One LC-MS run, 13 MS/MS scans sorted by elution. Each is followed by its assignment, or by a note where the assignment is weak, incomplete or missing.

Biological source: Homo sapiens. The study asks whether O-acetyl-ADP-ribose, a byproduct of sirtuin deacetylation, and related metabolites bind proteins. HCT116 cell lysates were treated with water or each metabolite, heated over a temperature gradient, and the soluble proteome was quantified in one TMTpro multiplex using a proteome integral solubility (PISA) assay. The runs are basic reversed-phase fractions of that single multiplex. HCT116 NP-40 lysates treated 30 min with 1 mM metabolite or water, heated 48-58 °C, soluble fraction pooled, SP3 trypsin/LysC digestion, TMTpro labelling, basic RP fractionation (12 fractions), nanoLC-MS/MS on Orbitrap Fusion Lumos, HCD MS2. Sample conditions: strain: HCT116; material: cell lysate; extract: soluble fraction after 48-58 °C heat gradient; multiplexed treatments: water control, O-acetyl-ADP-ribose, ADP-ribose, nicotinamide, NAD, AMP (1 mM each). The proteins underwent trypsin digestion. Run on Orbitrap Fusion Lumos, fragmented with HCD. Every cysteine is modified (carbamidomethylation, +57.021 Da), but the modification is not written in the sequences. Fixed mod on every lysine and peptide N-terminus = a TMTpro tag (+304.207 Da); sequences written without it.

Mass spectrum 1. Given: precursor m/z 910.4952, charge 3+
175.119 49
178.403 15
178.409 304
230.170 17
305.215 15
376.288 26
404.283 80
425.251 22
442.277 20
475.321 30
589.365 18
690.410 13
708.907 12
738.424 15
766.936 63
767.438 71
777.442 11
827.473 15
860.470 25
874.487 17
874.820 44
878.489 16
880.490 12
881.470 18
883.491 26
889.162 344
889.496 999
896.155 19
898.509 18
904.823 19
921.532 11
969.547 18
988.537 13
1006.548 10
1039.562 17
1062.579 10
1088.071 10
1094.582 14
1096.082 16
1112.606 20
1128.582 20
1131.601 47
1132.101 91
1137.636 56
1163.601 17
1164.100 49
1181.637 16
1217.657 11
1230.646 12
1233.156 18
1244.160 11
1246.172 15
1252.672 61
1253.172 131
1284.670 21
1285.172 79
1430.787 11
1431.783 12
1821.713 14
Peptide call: VANTSTQTM(ox)GPR(me2)PAAAAAAATPAVR (good, 85%)
Elemental formula: C109[13C]7H198N34[15N]2O37S; Precursor neutral mass: 2728.464 Da
Marked peaks:
| m/z | ion |
|---|---|
| 175.119 | y1 |
| 442.277 | y4 |
| 827.473 | y9 |
| 898.509 | y10 |
| 969.547 | y11 |
| 1137.636 | y13 |
| 738.424 | y16^2 |
| 1163.601 | y24^2 |
| 404.283 | b1 |
| 475.321 | b2 |
| 589.365 | b3 |
| 690.410 | b4 |
| 777.442 | b5 |
| 878.489 | b6 |
| 1006.548 | b7 |
| 425.251 | y4-NH3 |
| 1131.601 | y24-CH4SO^2 |
| 988.537 | b7-H2O |
| 376.288 | a1 |
| 889.162 | prec-CH4SO^3 |
| 904.823 | prec-NH3^3 |
| 305.215 | cleaved tag |
| 889.496 | prec-CH4SO^3 13C |
| 1132.101 | y24-CH4SO^2 13C |

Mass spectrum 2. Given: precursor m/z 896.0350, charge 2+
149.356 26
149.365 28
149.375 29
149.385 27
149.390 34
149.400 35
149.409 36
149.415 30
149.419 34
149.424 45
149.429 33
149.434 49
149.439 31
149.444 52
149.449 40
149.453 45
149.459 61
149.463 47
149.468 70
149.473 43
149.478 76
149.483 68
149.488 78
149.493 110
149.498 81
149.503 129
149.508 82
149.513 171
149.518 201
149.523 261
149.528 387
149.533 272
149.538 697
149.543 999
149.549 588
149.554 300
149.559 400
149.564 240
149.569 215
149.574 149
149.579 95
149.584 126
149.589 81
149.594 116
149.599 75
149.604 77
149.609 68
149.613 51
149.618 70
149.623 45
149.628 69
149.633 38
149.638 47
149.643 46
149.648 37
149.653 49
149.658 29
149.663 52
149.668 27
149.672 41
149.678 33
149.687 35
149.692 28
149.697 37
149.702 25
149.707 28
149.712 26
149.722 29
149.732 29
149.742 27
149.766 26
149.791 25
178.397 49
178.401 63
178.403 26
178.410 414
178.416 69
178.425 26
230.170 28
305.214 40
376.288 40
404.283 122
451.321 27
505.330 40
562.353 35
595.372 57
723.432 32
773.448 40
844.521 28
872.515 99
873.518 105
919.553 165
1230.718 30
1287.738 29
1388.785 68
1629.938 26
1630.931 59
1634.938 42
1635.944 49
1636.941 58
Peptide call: VTGPGGVPVQGSK (fair, 80%)
Precursor neutral mass: 1790.055 Da
Marked peaks:
| m/z | ion |
|---|---|
| 451.321 | y1 |
| 595.372 | y3 |
| 723.432 | y4 |
| 919.553 | y6 |
| 404.283 | b1 |
| 505.330 | b2 |
| 562.353 | b3 |
| 773.448 | b6 |
| 872.515 | b7 |
| 376.288 | a1 |
| 844.521 | a7 |
| 305.214 | cleaved tag |
| 873.518 | b7 13C |

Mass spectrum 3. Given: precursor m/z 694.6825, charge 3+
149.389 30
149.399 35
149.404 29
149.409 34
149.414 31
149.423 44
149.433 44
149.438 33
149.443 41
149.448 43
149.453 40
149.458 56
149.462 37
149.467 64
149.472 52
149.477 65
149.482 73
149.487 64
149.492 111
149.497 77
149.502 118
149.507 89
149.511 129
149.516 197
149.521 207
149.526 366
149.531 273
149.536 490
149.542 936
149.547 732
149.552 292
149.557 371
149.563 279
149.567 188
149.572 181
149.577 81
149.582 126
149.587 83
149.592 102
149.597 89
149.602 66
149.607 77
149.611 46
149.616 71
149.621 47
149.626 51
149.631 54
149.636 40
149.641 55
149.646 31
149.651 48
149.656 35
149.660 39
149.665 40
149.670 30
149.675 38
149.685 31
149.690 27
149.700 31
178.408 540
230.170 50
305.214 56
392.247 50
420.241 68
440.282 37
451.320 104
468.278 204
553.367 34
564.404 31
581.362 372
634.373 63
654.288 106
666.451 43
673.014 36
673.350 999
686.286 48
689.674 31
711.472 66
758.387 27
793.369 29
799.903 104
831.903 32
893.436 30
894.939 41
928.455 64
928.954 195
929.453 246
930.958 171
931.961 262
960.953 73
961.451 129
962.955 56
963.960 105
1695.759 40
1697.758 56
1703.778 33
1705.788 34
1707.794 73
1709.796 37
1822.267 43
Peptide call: unknown
Precursor neutral mass: 2081.026 Da

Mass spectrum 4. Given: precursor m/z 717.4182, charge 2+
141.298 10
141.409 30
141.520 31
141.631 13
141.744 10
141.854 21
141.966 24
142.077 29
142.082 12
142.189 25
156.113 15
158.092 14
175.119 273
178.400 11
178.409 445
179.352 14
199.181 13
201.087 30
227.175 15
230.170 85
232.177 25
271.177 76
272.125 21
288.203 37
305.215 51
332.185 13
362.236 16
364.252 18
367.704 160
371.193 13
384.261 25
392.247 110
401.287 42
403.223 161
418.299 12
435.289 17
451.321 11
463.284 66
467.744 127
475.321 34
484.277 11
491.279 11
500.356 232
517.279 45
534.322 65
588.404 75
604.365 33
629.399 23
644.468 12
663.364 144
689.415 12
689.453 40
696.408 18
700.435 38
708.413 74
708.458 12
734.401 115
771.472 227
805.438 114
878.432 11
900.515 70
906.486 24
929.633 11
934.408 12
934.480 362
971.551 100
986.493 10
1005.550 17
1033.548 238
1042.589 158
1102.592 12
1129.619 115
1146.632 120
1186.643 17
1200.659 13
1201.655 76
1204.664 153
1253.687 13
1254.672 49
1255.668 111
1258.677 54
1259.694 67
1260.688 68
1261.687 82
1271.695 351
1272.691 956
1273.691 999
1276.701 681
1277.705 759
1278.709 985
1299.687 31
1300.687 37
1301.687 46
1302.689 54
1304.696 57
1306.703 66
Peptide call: SAAEAAEVILR (firm, 99%)
Elemental formula: C56[13C]7H109N15[15N]2O20; Precursor neutral mass: 1432.822 Da
Marked peaks:
| m/z | ion |
|---|---|
| 175.119 | y1 |
| 288.203 | y2 |
| 401.287 | y3 |
| 500.356 | y4 |
| 629.399 | y5 |
| 700.435 | y6 |
| 771.472 | y7 |
| 900.515 | y8 |
| 971.551 | y9 |
| 1042.589 | y10 |
| 392.247 | b1 |
| 463.284 | b2 |
| 534.322 | b3 |
| 663.364 | b4 |
| 734.401 | b5 |
| 805.438 | b6 |
| 934.480 | b7 |
| 1033.548 | b8 |
| 1146.632 | b9 |
| 158.092 | y1-NH3 |
| 271.177 | y2-NH3 |
| 384.261 | y3-NH3 |
| 364.252 | a1 |
| 435.289 | a2 |
| 906.486 | a7 |
| 1005.550 | a8 |
| 708.413 | prec-H2O^2 |
| 272.125 | int(AAE) |
| 371.193 | int(AAEV) |
| 305.215 | cleaved tag |

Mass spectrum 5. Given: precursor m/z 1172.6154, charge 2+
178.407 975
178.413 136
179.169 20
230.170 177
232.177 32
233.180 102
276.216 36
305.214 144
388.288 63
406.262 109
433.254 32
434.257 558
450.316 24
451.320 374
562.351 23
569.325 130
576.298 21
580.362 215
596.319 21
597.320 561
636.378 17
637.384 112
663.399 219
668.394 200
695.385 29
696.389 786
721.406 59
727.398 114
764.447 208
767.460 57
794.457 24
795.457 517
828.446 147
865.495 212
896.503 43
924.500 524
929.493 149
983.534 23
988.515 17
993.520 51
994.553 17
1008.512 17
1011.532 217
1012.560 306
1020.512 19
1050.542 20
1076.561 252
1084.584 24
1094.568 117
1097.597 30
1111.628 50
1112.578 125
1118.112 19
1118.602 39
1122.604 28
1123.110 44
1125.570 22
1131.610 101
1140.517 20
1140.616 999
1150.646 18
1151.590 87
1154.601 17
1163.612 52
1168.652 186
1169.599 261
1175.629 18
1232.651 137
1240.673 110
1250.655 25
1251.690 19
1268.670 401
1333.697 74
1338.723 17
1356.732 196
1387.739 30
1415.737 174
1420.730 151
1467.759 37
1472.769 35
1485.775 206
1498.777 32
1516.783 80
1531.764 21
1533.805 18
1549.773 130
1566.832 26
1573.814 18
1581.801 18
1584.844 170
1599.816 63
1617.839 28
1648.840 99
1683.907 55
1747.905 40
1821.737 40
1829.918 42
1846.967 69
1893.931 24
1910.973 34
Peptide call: EYVVESTGVFTTM(ox)EK (firm, 99%)
Elemental formula: C92[13C]14H168N18[15N]4O34S; Precursor neutral mass: 2343.216 Da
Marked peaks:
| m/z | ion |
|---|---|
| 451.320 | y1 |
| 580.362 | y2 |
| 727.398 | y3 |
| 828.446 | y4 |
| 929.493 | y5 |
| 1076.561 | y6 |
| 1175.629 | y7 |
| 1232.651 | y8 |
| 1333.697 | y9 |
| 1420.730 | y10 |
| 1549.773 | y11 |
| 1648.840 | y12 |
| 1747.905 | y13 |
| 1910.973 | y14 |
| 434.257 | b1 |
| 597.320 | b2 |
| 696.389 | b3 |
| 795.457 | b4 |
| 924.500 | b5 |
| 1011.532 | b6 |
| 1112.578 | b7 |
| 1169.599 | b8 |
| 1268.670 | b9 |
| 1415.737 | b10 |
| 1516.783 | b11 |
| 1617.839 | b12 |
| 562.351 | y2-H2O |
| 663.399 | y3-CH4SO |
| 764.447 | y4-CH4SO |
| 865.495 | y5-CH4SO |
| 1012.560 | y6-CH4SO |
| 1111.628 | y7-CH4SO |
| 1168.652 | y8-CH4SO |
| 1356.732 | y10-CH4SO |
| 1485.775 | y11-CH4SO |
| 1531.764 | y11-H2O |
| 1584.844 | y12-CH4SO |
| 1683.907 | y13-CH4SO |
| 1846.967 | y14-CH4SO |
| 993.520 | b6-H2O |
| 1094.568 | b7-H2O |
| 1151.590 | b8-H2O |
| 1250.655 | b9-H2O |
| 1498.777 | b11-H2O |
| 1599.816 | b12-H2O |
| 1829.918 | b14-CH4SO |
| 406.262 | a1 |
| 569.325 | a2 |
| 668.394 | a3 |
| 767.460 | a4 |
| 896.503 | a5 |
| 983.534 | a6 |
| 1084.584 | a7 |
| 1240.673 | a9 |
| 1387.739 | a10 |
| 1140.616 | prec-CH4SO^2 |
| 1163.612 | prec-H2O^2 |
| 305.214 | cleaved tag |

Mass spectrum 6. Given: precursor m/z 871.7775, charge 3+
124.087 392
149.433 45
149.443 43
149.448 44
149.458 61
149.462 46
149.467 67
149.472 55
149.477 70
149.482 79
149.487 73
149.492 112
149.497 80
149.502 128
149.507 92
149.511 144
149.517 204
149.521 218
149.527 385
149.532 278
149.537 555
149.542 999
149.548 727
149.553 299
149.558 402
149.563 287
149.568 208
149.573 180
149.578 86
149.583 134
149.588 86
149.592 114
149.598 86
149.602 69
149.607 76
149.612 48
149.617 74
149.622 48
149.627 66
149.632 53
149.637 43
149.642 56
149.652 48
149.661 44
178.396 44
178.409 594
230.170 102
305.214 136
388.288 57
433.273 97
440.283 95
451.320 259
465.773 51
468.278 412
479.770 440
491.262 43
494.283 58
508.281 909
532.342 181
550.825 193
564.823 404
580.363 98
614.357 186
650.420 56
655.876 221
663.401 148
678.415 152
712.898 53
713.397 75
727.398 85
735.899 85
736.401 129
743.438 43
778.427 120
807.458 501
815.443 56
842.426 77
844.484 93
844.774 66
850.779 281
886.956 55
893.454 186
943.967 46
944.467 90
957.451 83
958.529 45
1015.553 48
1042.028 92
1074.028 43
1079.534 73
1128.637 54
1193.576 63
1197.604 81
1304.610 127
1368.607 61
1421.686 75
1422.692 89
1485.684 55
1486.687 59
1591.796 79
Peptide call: YPIEHGIIT(fo)NWDDM(ox)EK (tentative, 40%)
Precursor neutral mass: 2612.311 Da
Marked peaks:
| m/z | ion |
|---|---|
| 451.320 | y1 |
| 580.363 | y2 |
| 727.398 | y3 |
| 842.426 | y4 |
| 957.451 | y5 |
| 468.278 | b1 |
| 678.415 | b3 |
| 807.458 | b4 |
| 614.357 | b8^2 |
| 735.899 | b10^2 |
| 943.967 | b13^2 |
| 663.401 | y3-CH4SO |
| 778.427 | y4-CH4SO |
| 893.454 | y5-CH4SO |
| 1079.534 | y6-CH4SO |
| 1193.576 | y7-CH4SO |
| 1368.607 | y8-H2O |
| 440.283 | a1 |
| 650.420 | a3 |
| 305.214 | cleaved tag |
| 736.401 | b10^2 13C |
| 944.467 | b13^2 13C |

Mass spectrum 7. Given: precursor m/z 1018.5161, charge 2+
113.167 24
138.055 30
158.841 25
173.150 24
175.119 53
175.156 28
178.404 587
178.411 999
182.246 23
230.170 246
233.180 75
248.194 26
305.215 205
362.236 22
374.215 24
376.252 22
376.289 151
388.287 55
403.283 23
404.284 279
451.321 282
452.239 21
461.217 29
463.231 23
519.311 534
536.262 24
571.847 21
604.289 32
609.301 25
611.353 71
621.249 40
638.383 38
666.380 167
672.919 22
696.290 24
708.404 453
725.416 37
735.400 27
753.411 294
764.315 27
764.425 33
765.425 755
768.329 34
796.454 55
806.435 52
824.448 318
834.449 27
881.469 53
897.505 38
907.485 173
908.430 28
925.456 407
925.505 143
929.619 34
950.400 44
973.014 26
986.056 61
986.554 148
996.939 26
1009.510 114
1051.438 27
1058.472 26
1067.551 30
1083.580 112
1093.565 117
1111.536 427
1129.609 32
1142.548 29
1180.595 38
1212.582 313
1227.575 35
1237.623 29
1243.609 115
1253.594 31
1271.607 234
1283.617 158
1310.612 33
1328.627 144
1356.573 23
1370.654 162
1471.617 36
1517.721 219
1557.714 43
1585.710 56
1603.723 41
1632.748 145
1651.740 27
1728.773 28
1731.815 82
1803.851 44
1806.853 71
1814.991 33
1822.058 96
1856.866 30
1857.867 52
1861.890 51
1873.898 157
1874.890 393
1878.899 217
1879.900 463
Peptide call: VDFSATWCGPCK (firm, 99%)
Elemental formula: C78[13C]14H140N18[15N]4O25S2; Precursor neutral mass: 2035.018 Da
Marked peaks:
| m/z | ion |
|---|---|
| 451.321 | y1 |
| 611.353 | y2 |
| 708.404 | y3 |
| 765.425 | y4 |
| 925.456 | y5 |
| 1111.536 | y6 |
| 1212.582 | y7 |
| 1283.617 | y8 |
| 1370.654 | y9 |
| 1517.721 | y10 |
| 1632.748 | y11 |
| 404.284 | b1 |
| 519.311 | b2 |
| 666.380 | b3 |
| 753.411 | b4 |
| 824.448 | b5 |
| 1271.607 | b8 |
| 1328.627 | b9 |
| 1585.710 | b11 |
| 908.430 | y5-NH3 |
| 735.400 | b4-H2O |
| 806.435 | b5-H2O |
| 907.485 | b6-H2O |
| 1093.565 | b7-H2O |
| 1253.594 | b8-H2O |
| 1310.612 | b9-H2O |
| 376.289 | a1 |
| 638.383 | a3 |
| 725.416 | a4 |
| 796.454 | a5 |
| 1243.609 | a8 |
| 1557.714 | a11 |
| 1009.510 | prec-H2O^2 |
| 305.215 | cleaved tag |

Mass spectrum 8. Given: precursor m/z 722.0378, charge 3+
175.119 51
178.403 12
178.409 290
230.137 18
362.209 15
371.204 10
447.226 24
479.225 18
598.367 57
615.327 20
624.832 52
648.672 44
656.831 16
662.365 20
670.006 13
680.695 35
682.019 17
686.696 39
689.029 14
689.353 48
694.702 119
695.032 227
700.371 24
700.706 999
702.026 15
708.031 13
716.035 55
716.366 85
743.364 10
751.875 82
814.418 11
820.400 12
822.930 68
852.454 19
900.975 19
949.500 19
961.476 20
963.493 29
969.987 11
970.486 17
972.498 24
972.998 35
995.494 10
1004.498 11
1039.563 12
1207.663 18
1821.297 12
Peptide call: RFDEILEASDGIM(ox)VAR and a sodium ion in place of a proton (+21.982 Da), position not fixed by the fragments (speculative, 35%)
Precursor neutral mass: 2163.092 Da
Marked peaks:
| m/z | ion |
|---|---|
| 175.119 | y1 |
| 662.365 | y6 |
| 479.225 | y9^2 |
| 656.831 | y12^2 |
| 362.209 | b3^2 |
| 852.454 | b4 |
| 1207.663 | b7 |
| 751.875 | b10^2 |
| 995.494 | b15^2 |
| 598.367 | y6-CH4SO |
| 447.226 | y9-CH4SO^2 |
| 624.832 | y12-CH4SO^2 |
| 743.364 | b10-NH3^2 |
| 700.706 | prec-CH4SO^3 |
| 716.035 | prec-H2O^3 |
| 716.366 | prec-NH3^3 |

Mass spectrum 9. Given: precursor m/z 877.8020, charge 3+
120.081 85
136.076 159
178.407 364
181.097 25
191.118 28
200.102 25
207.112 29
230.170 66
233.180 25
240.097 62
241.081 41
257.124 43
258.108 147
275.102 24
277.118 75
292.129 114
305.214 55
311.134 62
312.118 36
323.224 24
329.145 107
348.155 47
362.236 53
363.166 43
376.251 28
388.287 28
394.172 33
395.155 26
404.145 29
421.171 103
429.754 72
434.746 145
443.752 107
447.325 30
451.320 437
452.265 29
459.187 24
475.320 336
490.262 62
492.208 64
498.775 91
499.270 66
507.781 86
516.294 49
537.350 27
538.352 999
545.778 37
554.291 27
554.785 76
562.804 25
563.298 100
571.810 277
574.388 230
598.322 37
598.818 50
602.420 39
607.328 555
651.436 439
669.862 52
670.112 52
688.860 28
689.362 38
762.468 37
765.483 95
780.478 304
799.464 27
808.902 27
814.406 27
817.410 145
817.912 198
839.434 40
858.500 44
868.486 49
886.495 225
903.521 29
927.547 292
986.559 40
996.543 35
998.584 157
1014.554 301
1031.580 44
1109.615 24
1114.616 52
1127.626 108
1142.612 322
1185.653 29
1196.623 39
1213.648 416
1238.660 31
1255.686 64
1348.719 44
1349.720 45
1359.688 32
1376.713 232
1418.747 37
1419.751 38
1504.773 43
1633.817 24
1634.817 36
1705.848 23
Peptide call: GIVD(-h2o)QSQQAYQEAFEISK (fair, 75%) or GIVDQS(-h2o)QQAYQEAFEISK (speculative, 10%)
The doubt is over which residue is modified.
Precursor neutral mass: 2630.384 Da
Marked peaks for the leading candidate:
| m/z | ion |
|---|---|
| 451.320 | y1 |
| 538.352 | y2 |
| 651.436 | y3 |
| 780.478 | y4 |
| 927.547 | y5 |
| 998.584 | y6 |
| 1127.626 | y7 |
| 1255.686 | y8 |
| 1418.747 | y9 |
| 362.236 | b1 |
| 475.320 | b2 |
| 574.388 | b3 |
| 799.464 | b5 |
| 886.495 | b6 |
| 1014.554 | b7 |
| 1142.612 | b8 |
| 1213.648 | b9 |
| 1376.713 | b10 |
| 1504.773 | b11 |
| 1633.817 | b12 |
| 762.468 | y4-H2O |
| 1109.615 | y7-H2O |
| 1238.660 | y8-NH3 |
| 868.486 | b6-H2O |
| 996.543 | b7-H2O |
| 1196.623 | b9-NH3 |
| 1359.688 | b10-NH3 |
| 447.325 | a2 |
| 858.500 | a6 |
| 986.559 | a7 |
| 1114.616 | a8 |
| 1185.653 | a9 |
| 1348.719 | a10 |
| 200.102 | int(QA) |
| 240.097 | int(QE-H2O) |
| 257.124 | int(QQ) |
| 258.108 | int(QE) |
| 277.118 | int(FE) |
| 292.129 | int(YQ) |
| 311.134 | int(QEA-H2O) |
| 329.145 | int(QEA) |
| 348.155 | int(EAF) |
| 363.166 | int(QAY) |
| 421.171 | int(YQE) |
| 492.208 | int(AYQE) |
| 120.081 | imm. F |
| 136.076 | imm. Y |
| 305.214 | cleaved tag |
| 1349.720 | a10 13C |
| 1419.751 | y9 13C |
| 1634.817 | b12 13C |

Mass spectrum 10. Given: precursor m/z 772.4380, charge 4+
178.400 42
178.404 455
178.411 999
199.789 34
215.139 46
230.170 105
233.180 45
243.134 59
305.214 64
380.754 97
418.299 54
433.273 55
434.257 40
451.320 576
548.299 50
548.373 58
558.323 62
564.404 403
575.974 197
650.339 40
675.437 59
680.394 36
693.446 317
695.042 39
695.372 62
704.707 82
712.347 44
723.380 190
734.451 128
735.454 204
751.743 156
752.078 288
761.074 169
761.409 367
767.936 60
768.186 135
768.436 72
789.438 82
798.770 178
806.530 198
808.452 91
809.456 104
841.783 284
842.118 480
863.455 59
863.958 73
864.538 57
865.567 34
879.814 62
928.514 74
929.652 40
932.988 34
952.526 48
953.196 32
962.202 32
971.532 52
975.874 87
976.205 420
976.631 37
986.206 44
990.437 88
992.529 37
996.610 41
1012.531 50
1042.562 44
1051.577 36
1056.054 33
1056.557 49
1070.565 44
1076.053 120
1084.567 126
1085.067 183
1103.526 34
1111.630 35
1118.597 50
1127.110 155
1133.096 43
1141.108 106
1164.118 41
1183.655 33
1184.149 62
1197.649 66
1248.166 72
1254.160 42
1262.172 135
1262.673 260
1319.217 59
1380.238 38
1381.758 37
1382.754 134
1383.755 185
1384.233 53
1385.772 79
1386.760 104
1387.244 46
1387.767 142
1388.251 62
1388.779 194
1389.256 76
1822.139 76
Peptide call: IVSRPEELRED(-h2o)DVGTGAGLLEIK (speculative, 15%) or IVSRPEELREDD(-h2o)VGTGAGLLEIK (speculative, 15%) or IVSRPEELRE(-h2o)DDVGTGAGLLEIK (speculative, 10%)
The doubt is over which residue is modified.
Precursor neutral mass: 3085.723 Da
Marked peaks for the leading candidate:
| m/z | ion |
|---|---|
| 451.320 | y1 |
| 564.404 | y2 |
| 693.446 | y3 |
| 806.530 | y4 |
| 976.631 | y6 |
| 1164.118 | y19^2 |
| 418.299 | b1 |
| 380.754 | b4^2 |
| 558.323 | b7^2 |
| 863.455 | b12^2 |
| 575.974 | b12^3 |
| 1056.054 | b17^2 |
| 1084.567 | b18^2 |
| 723.380 | b18^3 |
| 1141.108 | b19^2 |
| 761.074 | b19^3 |
| 1197.649 | b20^2 |
| 798.770 | b20^3 |
| 1262.172 | b21^2 |
| 841.783 | b21^3 |
| 675.437 | y3-H2O |
| 1042.562 | y17-NH3^2 |
| 932.988 | b14-NH3^2 |
| 1076.053 | b18-NH3^2 |
| 767.936 | prec-H2O^4 |
| 768.186 | prec-NH3^4 |
| 305.214 | cleaved tag |
| 761.409 | b19^3 13C |
| 768.436 | prec-NH3^4 13C |
| 842.118 | b21^3 13C |
| 863.958 | b12^2 13C |
| 1056.557 | b17^2 13C |
| 1085.067 | b18^2 13C |
| 1262.673 | b21^2 13C |

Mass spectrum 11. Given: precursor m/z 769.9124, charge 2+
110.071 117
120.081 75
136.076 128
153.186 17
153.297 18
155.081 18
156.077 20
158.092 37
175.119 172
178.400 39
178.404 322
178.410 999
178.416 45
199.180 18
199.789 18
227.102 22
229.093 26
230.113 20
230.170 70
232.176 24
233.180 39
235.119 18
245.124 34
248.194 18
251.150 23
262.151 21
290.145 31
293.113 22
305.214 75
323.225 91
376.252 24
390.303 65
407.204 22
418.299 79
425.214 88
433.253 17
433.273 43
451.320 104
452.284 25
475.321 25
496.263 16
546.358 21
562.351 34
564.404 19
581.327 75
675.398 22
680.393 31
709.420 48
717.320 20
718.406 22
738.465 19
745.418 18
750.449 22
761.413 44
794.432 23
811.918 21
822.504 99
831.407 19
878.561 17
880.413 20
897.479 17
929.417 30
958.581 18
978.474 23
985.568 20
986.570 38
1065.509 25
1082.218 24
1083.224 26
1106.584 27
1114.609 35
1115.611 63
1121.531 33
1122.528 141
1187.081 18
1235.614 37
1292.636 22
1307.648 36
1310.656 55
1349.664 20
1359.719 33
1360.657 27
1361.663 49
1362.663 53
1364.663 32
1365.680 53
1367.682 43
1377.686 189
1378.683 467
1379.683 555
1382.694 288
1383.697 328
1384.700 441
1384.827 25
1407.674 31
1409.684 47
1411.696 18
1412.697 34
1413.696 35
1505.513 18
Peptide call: LGSFLYEYSR (firm, 98%)
Elemental formula: C66[13C]7H108N14[15N]2O20; Precursor neutral mass: 1537.810 Da
Marked peaks:
| m/z | ion |
|---|---|
| 175.119 | y1 |
| 262.151 | y2 |
| 425.214 | y3 |
| 717.320 | y5 |
| 1121.531 | y9 |
| 418.299 | b1 |
| 475.321 | b2 |
| 562.351 | b3 |
| 709.420 | b4 |
| 822.504 | b5 |
| 985.568 | b6 |
| 1114.609 | b7 |
| 158.092 | y1-NH3 |
| 245.124 | y2-NH3 |
| 407.204 | y3-H2O |
| 390.303 | a1 |
| 120.081 | imm. F |
| 136.076 | imm. Y |
| 305.214 | cleaved tag |

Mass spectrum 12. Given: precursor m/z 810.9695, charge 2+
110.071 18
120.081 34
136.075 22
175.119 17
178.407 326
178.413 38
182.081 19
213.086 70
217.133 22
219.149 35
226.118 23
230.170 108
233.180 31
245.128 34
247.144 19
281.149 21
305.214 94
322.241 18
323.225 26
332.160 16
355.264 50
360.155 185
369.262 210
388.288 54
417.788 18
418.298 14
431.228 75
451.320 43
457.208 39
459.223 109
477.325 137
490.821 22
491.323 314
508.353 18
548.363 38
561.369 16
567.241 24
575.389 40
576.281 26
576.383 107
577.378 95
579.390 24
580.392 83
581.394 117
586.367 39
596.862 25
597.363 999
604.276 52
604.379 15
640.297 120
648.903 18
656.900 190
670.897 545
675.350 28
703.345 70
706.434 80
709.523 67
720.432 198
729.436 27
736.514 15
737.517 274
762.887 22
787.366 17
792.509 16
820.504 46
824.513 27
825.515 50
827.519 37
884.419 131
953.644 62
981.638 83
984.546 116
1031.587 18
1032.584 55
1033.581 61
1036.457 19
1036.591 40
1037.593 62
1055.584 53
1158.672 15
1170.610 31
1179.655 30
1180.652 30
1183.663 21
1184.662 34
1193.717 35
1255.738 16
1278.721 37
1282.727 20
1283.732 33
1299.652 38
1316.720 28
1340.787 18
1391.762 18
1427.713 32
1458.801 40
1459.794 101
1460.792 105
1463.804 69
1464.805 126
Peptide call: KPFPDFVY (firm, 98%)
Elemental formula: C68[13C]14H119N11[15N]4O18; Precursor neutral mass: 1619.924 Da
Marked peaks:
| m/z | ion |
|---|---|
| 182.081 | y1 |
| 281.149 | y2 |
| 640.297 | y5 |
| 787.366 | y6 |
| 884.419 | y7 |
| 737.517 | b1 |
| 981.638 | b3 |
| 1193.717 | b5 |
| 597.363 | b5^2 |
| 1340.787 | b6 |
| 670.897 | b6^2 |
| 720.432 | b7^2 |
| 709.523 | a1 |
| 953.644 | a3 |
| 360.155 | int(FPD) |
| 457.208 | int(PFPD) |
| 459.223 | int(PDFV) |
| 604.276 | int(PFPDF) |
| 703.345 | int(PFPDFV) |
| 120.081 | imm. F |
| 136.075 | imm. Y |
| 305.214 | cleaved tag |

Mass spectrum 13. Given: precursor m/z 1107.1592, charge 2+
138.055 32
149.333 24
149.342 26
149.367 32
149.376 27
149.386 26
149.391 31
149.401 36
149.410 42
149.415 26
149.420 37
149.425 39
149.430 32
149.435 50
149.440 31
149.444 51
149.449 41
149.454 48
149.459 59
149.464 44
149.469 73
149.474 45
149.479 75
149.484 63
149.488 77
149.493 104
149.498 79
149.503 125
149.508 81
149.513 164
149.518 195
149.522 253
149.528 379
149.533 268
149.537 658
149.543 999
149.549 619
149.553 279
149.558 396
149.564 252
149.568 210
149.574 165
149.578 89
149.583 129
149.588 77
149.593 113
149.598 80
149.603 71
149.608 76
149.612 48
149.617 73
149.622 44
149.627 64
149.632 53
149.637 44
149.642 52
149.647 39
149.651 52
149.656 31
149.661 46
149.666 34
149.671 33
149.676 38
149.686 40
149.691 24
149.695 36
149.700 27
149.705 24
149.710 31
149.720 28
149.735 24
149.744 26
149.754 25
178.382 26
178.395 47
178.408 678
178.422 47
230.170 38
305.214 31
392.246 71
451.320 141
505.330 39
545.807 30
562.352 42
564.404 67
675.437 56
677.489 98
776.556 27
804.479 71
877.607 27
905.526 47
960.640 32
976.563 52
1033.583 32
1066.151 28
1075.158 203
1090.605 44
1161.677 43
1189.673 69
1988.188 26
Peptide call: SLGIETAGGVM(ox)TVLIK (good, 90%)
Elemental formula: C86[13C]14H175N19[15N]4O29S; Precursor neutral mass: 2212.304 Da
Marked peaks:
| m/z | ion |
|---|---|
| 451.320 | y1 |
| 564.404 | y2 |
| 677.489 | y3 |
| 776.556 | y4 |
| 877.607 | y5 |
| 392.246 | b1 |
| 505.330 | b2 |
| 562.352 | b3 |
| 675.437 | b4 |
| 804.479 | b5 |
| 905.526 | b6 |
| 976.563 | b7 |
| 1033.583 | b8 |
| 1090.605 | b9 |
| 1189.673 | b10 |
| 960.640 | y6-CH4SO |
| 1161.677 | a10 |
| 1075.158 | prec-CH4SO^2 |
| 305.214 | cleaved tag |